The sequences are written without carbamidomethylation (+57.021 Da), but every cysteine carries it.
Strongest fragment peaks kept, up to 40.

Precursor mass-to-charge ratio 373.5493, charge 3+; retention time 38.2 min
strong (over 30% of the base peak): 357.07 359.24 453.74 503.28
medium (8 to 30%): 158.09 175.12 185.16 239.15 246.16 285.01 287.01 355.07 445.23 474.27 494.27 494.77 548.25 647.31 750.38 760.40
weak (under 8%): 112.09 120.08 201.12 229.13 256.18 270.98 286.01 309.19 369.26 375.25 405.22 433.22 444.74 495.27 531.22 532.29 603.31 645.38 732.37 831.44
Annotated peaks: y1 +R = 175.12, y2 +A = 246.16, y3 +L = 359.24, y4 +D = 474.27, y5 +E = 603.31, y6 +F = 750.38, y7²⁺ +R = 453.74, y8²⁺ +V = 503.28, b3 +LVR = 369.26, b5 +FE = 645.38, b6 +D = 760.40, y1-NH3 = 158.09, y2-NH3 = 229.13, y6-H2O = 732.37, y7-H2O²⁺ = 444.74, y7-NH3²⁺ = 445.23, y8-H2O²⁺ = 494.27, a2 = 185.16, int. VR = 256.18, int. RFE = 433.22, int. VRFE = 532.29, int. RFED = 548.25, R-NH3 immonium = 112.09, F immonium = 120.08, y8-H2O²⁺ 13C = 494.77
Proposed peptide: LVRFEDLAR
Est. probability: 99%
Modifications: none | Calculated monoisotopic mass: 1117.6244 Da | Precursor mass error: +1.5 ppm | Explained intensity: 73% | Order not shown by the fragments: none

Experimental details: The sample was obtained from Homo sapiens. Digested with trypsin. Which fragmentation method? HCD.